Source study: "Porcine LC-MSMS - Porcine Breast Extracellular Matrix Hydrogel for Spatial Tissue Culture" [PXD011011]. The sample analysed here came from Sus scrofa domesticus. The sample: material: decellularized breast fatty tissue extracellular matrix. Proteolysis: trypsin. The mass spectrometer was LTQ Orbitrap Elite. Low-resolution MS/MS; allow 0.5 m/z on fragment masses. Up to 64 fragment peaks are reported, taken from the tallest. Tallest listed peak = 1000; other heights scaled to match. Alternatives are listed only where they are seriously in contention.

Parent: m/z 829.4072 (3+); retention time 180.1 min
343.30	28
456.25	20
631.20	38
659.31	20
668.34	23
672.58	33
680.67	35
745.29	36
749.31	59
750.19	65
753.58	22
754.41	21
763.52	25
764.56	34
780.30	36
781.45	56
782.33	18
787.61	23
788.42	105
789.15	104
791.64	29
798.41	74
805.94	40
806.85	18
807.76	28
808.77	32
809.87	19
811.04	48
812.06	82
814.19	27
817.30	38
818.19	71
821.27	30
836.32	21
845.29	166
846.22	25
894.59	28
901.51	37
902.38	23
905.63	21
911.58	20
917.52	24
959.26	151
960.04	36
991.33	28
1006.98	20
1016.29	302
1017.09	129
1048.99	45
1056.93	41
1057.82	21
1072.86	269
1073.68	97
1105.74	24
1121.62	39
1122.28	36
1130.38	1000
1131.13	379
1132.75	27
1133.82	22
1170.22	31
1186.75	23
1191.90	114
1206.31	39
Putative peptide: NLDLNDIISEVQSQYEEIAHR (firm)
Molecular formula: C106H168N30O39 | Precursor error: -3.5 ppm | Matched intensity: 48% | Cleavages seen: 9 of 20 | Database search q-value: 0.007 | Protein: Keratin 2 (KRT2, A0A8D1AGQ1) | Taxon: Sus scrofa | Precursor neutral mass: 2485.200 Da | Order not fixed by the main ion series: S9-Q14, Y15-R21
What each peak is:
* 456.25 = b4+
* 668.34 = b6-NH3+
* 788.42 = y13++
* 798.41 = b7+
* 845.29 = y14++
* 901.51 = y15++
* 911.58 = b8+
* 917.52 = y7+
* 959.26 = y16++
* 1016.29 = y17++
* 1072.86 = y18++
* 1130.38 = y19++
* 1186.75 = y20++